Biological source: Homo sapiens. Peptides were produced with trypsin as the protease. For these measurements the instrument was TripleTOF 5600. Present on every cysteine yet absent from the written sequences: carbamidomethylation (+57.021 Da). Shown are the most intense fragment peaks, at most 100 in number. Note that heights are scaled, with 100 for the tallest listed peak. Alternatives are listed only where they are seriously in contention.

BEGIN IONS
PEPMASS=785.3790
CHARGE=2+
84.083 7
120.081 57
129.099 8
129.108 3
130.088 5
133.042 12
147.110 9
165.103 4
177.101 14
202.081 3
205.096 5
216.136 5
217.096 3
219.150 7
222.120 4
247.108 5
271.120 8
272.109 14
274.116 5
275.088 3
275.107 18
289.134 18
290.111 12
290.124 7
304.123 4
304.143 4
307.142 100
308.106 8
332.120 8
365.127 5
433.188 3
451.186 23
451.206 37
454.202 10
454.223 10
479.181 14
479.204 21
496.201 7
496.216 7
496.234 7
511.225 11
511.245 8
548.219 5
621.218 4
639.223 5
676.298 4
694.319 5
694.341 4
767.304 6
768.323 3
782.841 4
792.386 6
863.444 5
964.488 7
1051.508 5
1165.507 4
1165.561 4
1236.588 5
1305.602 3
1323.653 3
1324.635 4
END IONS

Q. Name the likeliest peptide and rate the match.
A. VFSANSTAACTELAK (prob. 99%)

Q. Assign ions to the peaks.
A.
147.110: y(1)
792.386: y(7)
863.444: y(8)
964.488: y(9)
1051.508: y(10)
1165.561: y(11)
1236.588: y(12)
130.088: y(1)-NH3
1305.602: y(13)-H2O
219.150: a(2)
120.081: immonium F
133.042: immonium C(cam)

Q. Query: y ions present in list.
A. y1, y7, y8, y9, y10, y11 and y12.

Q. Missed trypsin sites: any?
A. None.

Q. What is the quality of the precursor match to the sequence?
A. Calculation gives m/z 785.3825, hence an error of -4.5 ppm.

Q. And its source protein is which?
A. Phosphoribosyl pyrophosphate synthase-associated protein 1 (PRPSAP1, Q14558), residues 10 to 24.